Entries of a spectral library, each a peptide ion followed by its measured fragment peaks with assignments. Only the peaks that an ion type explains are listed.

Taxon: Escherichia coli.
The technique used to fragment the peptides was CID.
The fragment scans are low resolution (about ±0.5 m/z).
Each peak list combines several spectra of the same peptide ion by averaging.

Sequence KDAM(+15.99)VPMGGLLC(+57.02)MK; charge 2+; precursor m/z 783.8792
[244.1:3][b2] [438.1:8][y3] [439.2:2][y3 iso1] [543.2:5][b5-H2O] [551.2:5][y4] [561.2:20][b5]
[562.2:4][b5 iso1] [664.2:2][y5] [721.3:4][y6] [775.0:19][precursor-H2O(2+)] [909.4:4][y8] [1006.3:100][y9]
[1007.3:43][y9 iso1] [1016.3:4][b10] [1105.4:10][y10] [1106.3:5][y10 iso1] [1129.3:7][b11] [1130.4:4][b11 iso1]
[1289.5:4][b12] [1290.3:2][b12 iso1]
Estimated probability: 99%

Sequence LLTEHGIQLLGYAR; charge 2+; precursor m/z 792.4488
[309.9:9][b3-H2O] [466.2:34][y4] [467.2:13][y4 iso1] [564.2:63][y10(2+)] [566.3:13][a5] [579.3:39][y5]
[594.3:28][b5] [679.2:59][y12(2+)] [692.4:49][y6] [693.6:14][y6 iso1] [736.4:45][y13(2+) or a7] [746.5:12][b7-H2O]
[764.3:24][b7] [765.2:9][b7 iso1] [783.6:94][precursor-H2O(2+)] [820.4:38][y7] [892.2:40][b8] [916.4:16][y8-NH3]
[933.4:35][y8] [973.5:21][y9-NH3] [987.5:17][b9-H2O] [990.3:100][y9] [991.4:65][y9 iso1] [1005.6:12][b9]
[1127.4:42][y10]
Estimated probability: 99%